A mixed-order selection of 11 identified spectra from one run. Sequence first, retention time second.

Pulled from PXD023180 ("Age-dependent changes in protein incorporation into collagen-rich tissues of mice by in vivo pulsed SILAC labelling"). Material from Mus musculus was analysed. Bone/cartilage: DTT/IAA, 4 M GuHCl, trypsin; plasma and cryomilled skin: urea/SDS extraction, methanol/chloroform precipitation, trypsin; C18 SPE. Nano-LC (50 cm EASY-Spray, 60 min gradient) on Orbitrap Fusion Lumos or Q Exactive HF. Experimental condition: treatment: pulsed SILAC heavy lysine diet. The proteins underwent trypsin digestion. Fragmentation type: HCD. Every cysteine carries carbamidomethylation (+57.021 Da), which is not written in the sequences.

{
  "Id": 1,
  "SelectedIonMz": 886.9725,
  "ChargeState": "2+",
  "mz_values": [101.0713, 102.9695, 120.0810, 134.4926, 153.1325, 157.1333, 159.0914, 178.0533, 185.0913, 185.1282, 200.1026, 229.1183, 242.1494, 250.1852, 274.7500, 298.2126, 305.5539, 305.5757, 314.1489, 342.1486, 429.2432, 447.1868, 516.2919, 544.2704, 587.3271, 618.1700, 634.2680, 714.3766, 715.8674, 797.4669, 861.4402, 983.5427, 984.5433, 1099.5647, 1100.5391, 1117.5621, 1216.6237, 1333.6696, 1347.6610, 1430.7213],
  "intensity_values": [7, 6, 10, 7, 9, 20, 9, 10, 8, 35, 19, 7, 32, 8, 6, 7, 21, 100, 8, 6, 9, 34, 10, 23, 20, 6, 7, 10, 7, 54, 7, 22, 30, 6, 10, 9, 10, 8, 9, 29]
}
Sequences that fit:
1) ALLQMVQQFAVDFEK[Label:13C(6)] - confident, 99%
Identified fragments:
- imm. Q, 101.0713
- imm. F, 120.0810
- y1, 153.1325
- a2, 157.1333
- b2, 185.1282
- b3, 298.2126
- y3, 429.2432
- y4, 544.2704
- y6, 714.3766
- y7, 861.4402
- y9-NH3, 1100.5391
- y9, 1117.5621
- y10, 1216.6237
- y11, 1347.6610
tR = 73.5 min

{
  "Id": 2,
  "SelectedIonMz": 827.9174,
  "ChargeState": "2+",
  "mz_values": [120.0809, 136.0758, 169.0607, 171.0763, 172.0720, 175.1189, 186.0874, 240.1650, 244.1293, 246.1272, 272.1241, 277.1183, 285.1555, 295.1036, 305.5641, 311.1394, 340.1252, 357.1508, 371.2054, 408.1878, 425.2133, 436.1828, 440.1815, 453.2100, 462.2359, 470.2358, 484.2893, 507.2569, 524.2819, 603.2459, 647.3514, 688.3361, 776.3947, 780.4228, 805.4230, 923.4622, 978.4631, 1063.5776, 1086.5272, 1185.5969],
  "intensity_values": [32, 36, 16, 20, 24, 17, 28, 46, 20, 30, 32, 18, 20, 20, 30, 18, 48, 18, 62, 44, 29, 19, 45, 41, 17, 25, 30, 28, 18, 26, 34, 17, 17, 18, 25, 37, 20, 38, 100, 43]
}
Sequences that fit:
1) ANGNLVYFEYIMSK[Label:13C(6)] - confident, 99%
Identified fragments:
- imm. F, 120.0809
- imm. Y, 136.0758
- b2-NH3, 169.0607
- internal NG, 172.0720
- b2, 186.0874
- y2, 240.1650
- internal FE, 277.1183
- internal GNL, 285.1555
- internal YF, 311.1394
- b4-NH3, 340.1252
- b4, 357.1508
- y3, 371.2054
- internal YFE, 440.1815
- b5-NH3, 453.2100
- y7^2, 462.2359
- b5, 470.2358
- y4, 484.2893
- internal YFEY, 603.2459
- y5, 647.3514
- y6, 776.3947
- y7, 923.4622
- y8, 1086.5272
- y9, 1185.5969
tR = 59.6 min

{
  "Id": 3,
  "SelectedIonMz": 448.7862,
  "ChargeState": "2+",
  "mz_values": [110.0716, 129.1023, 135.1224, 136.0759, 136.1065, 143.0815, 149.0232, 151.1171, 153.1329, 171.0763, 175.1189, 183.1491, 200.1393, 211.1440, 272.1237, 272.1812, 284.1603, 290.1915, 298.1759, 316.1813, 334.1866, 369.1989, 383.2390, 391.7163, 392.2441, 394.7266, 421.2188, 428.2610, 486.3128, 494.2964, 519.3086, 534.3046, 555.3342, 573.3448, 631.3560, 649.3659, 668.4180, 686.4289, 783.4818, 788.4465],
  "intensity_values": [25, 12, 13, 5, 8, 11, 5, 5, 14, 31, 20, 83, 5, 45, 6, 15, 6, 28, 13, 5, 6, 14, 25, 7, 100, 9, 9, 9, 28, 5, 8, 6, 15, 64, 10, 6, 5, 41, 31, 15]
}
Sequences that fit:
1) IPLSPVHK[Label:13C(6)] - confident, 99%
Identified fragments:
- imm. H, 110.0716
- y1-H2O, 135.1224
- y1-NH3, 136.1065
- y1, 153.1329
- a2, 183.1491
- b2, 211.1440
- y2-H2O, 272.1812
- internal SPV, 284.1603
- y2, 290.1915
- internal PLS, 298.1759
- internal PVH, 334.1866
- y7-H2O^2, 383.2390
- y7^2, 392.2441
- internal SPVH, 421.2188
- y4, 486.3128
- internal PLSPV, 494.2964
- y5-H2O, 555.3342
- y5, 573.3448
- internal PLSPVH, 631.3560
- y6-H2O, 668.4180
- y6, 686.4289
- y7, 783.4818
tR = 27.0 min

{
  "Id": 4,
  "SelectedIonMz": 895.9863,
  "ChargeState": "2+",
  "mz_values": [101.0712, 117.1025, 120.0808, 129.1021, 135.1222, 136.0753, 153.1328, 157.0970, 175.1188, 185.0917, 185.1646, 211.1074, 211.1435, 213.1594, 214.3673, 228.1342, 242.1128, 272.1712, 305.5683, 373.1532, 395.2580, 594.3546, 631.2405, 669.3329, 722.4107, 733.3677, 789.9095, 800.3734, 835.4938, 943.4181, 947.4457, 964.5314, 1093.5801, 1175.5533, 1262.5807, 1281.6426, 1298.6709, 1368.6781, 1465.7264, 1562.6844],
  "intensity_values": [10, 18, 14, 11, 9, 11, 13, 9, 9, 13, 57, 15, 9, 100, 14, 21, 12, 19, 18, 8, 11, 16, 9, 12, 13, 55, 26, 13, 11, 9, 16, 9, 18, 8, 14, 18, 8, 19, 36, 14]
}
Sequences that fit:
1) LVLPSGMEELQAQLEK[Label:13C(6)] - confident, 99%
Identified fragments:
- imm. Q, 101.0712
- y1-H2O, 135.1222
- y1, 153.1328
- internal PS-CO, 157.0970
- internal PS, 185.0917
- a2, 185.1646
- internal LP, 211.1435
- b2, 213.1594
- internal PSG, 242.1128
- internal PSGM, 373.1532
- y3, 395.2580
- y5, 594.3546
- internal PSGMEE, 631.2405
- y6, 722.4107
- y13^2, 733.3677
- y14^2, 789.9095
- y7, 835.4938
- y8, 964.5314
- y9, 1093.5801
- y11, 1281.6426
- y12, 1368.6781
- y13, 1465.7264
tR = 60.2 min

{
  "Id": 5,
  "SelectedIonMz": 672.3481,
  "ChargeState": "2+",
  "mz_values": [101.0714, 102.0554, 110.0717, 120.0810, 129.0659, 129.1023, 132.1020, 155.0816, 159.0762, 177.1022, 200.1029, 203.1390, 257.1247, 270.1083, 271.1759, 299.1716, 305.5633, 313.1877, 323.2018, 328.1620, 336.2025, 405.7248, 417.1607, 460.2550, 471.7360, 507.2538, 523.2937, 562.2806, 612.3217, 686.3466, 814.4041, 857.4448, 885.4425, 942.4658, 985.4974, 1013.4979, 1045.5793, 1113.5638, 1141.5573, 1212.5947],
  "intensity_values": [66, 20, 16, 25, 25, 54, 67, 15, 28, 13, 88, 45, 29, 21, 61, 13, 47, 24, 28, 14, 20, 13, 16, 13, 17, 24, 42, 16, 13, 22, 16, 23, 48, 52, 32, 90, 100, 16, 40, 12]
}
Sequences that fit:
1) ASEELRQAGAQAL - confident, 99%
Identified fragments:
- imm. Q, 101.0714
- imm. E, 102.0554
- y1, 132.1020
- b2, 159.0762
- internal AGA, 200.1029
- y2, 203.1390
- internal QAG, 257.1247
- b3-H2O, 270.1083
- y3-H2O, 313.1877
- internal QAGA, 328.1620
- b4, 417.1607
- b9^2, 471.7360
- b10^2, 507.2538
- b11-H2O^2, 562.2806
- b6, 686.3466
- b7, 814.4041
- a8, 857.4448
- b8, 885.4425
- b9, 942.4658
- a10, 985.4974
- b10, 1013.4979
- a11, 1113.5638
- b11, 1141.5573
- b12, 1212.5947
tR = 33.5 min

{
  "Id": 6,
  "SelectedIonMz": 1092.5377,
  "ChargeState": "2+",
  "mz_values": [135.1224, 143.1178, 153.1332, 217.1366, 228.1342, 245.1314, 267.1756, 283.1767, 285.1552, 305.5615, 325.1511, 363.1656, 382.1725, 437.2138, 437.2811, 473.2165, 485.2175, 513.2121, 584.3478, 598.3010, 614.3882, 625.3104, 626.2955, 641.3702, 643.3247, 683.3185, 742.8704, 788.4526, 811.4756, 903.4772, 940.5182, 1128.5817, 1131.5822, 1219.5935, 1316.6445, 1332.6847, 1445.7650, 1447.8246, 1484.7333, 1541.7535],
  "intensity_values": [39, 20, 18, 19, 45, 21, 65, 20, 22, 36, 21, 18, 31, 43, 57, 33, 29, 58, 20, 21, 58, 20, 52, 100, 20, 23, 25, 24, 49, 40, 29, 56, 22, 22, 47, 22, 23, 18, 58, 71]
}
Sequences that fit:
1) GIGMGNLGPAGMGMEGIGFGINK[Label:13C(6)] - confident, 99%
Identified fragments:
- y1-H2O, 135.1224
- a2, 143.1178
- y1, 153.1332
- b3, 228.1342
- y2, 267.1756
- internal GNL, 285.1552
- y4, 437.2811
- b6-NH3, 513.2121
- y5, 584.3478
- b7-H2O, 625.3104
- b7-NH3, 626.2955
- y6, 641.3702
- b7, 643.3247
- b8-NH3, 683.3185
- y15^2, 742.8704
- y8, 811.4756
- y9, 940.5182
- y11, 1128.5817
- y13, 1316.6445
- y15, 1484.7333
- y16, 1541.7535
tR = 62.7 min

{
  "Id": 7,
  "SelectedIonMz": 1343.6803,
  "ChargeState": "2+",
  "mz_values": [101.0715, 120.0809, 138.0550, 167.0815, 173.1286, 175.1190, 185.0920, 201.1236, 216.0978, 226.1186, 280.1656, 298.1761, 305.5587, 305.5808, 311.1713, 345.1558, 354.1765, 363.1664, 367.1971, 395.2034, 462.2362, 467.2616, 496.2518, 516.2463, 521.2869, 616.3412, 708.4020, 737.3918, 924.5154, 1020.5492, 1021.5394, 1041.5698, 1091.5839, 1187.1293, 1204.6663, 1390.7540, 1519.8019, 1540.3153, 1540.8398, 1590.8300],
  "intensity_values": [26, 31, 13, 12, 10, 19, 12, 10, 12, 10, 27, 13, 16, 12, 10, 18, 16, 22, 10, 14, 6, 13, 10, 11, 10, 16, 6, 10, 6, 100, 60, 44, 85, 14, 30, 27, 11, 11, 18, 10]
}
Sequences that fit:
1) FSQVTPTSFTAQ[Deamidated]WIAPSVQLTGYR - confident, 99%
Identified fragments:
- imm. Q, 101.0715
- imm. F, 120.0809
- internal PS-H2O, 167.0815
- internal VT-CO, 173.1286
- y1, 175.1190
- internal PS, 185.0920
- internal VT, 201.1236
- internal SQ, 216.0978
- internal VTP-H2O, 280.1656
- internal VTP, 298.1761
- b3-H2O, 345.1558
- b3, 363.1664
- y3, 395.2034
- b4, 462.2362
- y4, 496.2518
- y6, 737.3918
- y9, 1020.5492
- y9 M+1, 1021.5394
- y10, 1091.5839
- y11, 1204.6663
- y12, 1390.7540
- y13, 1519.8019
- y14, 1590.8300
tR = 66.8 min

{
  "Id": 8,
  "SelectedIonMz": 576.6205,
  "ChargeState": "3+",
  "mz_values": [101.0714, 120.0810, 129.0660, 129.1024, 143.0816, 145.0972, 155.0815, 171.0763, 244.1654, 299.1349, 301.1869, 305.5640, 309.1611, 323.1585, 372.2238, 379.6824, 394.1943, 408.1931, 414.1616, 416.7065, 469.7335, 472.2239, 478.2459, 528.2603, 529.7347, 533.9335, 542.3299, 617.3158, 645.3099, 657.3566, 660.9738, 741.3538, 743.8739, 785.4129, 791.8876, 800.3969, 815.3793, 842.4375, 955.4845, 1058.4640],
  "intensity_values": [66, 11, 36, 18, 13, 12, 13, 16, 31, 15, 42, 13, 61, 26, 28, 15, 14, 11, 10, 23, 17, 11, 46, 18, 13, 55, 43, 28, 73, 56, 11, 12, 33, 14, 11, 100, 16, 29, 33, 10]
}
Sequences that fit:
1) GAP[Oxidation]GNRGFP[Oxidation]GQDGLAGPK - fairly confident, 90%
Identified fragments:
- a2, 101.0714
- imm. F, 120.0810
- b2, 129.0660
- y1-H2O, 129.1024
- internal P[Oxidation]G-CO, 143.0816
- internal GP, 155.0815
- internal P[Oxidation]G, 171.0763
- y2, 244.1654
- b4, 299.1349
- y3, 301.1869
- y4, 372.2238
- internal P[Oxidation]GQD, 414.1616
- y10-NH3^2, 469.7335
- b10^2, 472.2239
- y10^2, 478.2459
- y16^3, 533.9335
- y6, 542.3299
- internal P[Oxidation]GNRGF, 645.3099
- y7, 657.3566
- y15^2, 743.8739
- y8, 785.4129
- y16-NH3^2, 791.8876
- y16^2, 800.3969
- y9, 842.4375
- y10, 955.4845
tR = 28.4 min

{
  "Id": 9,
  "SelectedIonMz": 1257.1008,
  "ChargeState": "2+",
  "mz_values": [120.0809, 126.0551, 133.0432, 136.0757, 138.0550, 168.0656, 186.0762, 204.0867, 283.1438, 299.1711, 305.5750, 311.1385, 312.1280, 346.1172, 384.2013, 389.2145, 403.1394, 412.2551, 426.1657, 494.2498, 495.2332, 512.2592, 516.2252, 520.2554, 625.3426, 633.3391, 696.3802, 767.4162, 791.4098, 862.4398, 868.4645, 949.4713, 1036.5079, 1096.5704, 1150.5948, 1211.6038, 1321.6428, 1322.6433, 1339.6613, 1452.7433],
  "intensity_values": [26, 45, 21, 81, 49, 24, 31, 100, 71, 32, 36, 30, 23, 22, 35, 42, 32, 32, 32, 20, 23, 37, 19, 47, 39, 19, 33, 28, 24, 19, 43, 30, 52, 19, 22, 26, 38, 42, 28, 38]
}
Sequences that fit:
1) NACGINCSALLQDDITAAIQCAK[Label:13C(6)] - confident, 99%
Identified fragments:
- imm. C(cam), 133.0432
- b3, 346.1172
- y3, 384.2013
- b4, 403.1394
- y4-H2O, 494.2498
- y4-NH3, 495.2332
- y4, 512.2592
- b5, 516.2252
- y5, 625.3426
- y6, 696.3802
- y7, 767.4162
- y8, 868.4645
- y10, 1096.5704
- y11, 1211.6038
- y12-H2O, 1321.6428
- y12-NH3, 1322.6433
- y12, 1339.6613
- y13, 1452.7433
tR = 61.2 min

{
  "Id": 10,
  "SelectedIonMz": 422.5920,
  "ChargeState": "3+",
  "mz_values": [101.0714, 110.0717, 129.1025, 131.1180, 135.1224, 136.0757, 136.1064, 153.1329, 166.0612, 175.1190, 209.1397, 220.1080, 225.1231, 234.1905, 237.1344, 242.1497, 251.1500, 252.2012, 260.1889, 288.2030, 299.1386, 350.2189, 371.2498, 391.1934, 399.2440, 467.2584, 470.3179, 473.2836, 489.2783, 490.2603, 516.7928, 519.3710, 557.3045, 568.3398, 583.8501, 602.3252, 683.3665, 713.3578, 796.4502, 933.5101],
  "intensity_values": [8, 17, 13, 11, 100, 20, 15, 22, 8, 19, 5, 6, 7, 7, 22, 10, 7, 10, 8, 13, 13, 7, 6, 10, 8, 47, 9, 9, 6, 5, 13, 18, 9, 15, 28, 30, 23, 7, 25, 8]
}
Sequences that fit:
1) VK[Label:13C(6)]VHLDSTQVK[Label:13C(6)] - confident, 99%
Identified fragments:
- imm. Q, 101.0714
- imm. H, 110.0717
- y1-H2O, 135.1224
- y1-NH3, 136.1064
- y1, 153.1329
- b2, 234.1905
- y2, 252.2012
- internal VHL, 350.2189
- internal K[Label:13C(6)]VH, 371.2498
- y8^2, 467.2584
- b4, 470.3179
- y9^2, 516.7928
- y5, 568.3398
- y10^2, 583.8501
- y6, 683.3665
- y7, 796.4502
- y8, 933.5101
tR = 24.9 min

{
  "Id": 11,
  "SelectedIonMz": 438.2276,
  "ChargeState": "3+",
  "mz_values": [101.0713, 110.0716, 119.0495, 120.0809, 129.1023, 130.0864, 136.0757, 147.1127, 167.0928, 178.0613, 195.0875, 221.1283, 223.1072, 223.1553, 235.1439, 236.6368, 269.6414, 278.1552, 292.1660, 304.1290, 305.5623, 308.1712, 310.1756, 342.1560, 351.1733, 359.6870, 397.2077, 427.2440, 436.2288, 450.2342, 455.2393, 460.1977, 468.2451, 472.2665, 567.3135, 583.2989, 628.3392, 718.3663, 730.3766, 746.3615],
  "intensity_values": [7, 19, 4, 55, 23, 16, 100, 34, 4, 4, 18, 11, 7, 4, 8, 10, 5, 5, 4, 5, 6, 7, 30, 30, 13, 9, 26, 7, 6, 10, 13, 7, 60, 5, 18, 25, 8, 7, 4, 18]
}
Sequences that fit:
1) FGHIQYVASYK - confident, 99%
Identified fragments:
- imm. Q, 101.0713
- imm. H, 110.0716
- imm. F, 120.0809
- y1-H2O, 129.1023
- y1-NH3, 130.0864
- imm. Y, 136.0757
- y1, 147.1127
- internal GH-CO, 167.0928
- internal GH, 195.0875
- y2-H2O, 292.1660
- internal GHI, 308.1712
- y2, 310.1756
- b3, 342.1560
- y3, 397.2077
- a4, 427.2440
- internal GHIQ, 436.2288
- y4-H2O, 450.2342
- b4, 455.2393
- y4, 468.2451
- y5, 567.3135
- b5, 583.2989
- a6, 718.3663
- y6, 730.3766
- b6, 746.3615
tR = 33.3 min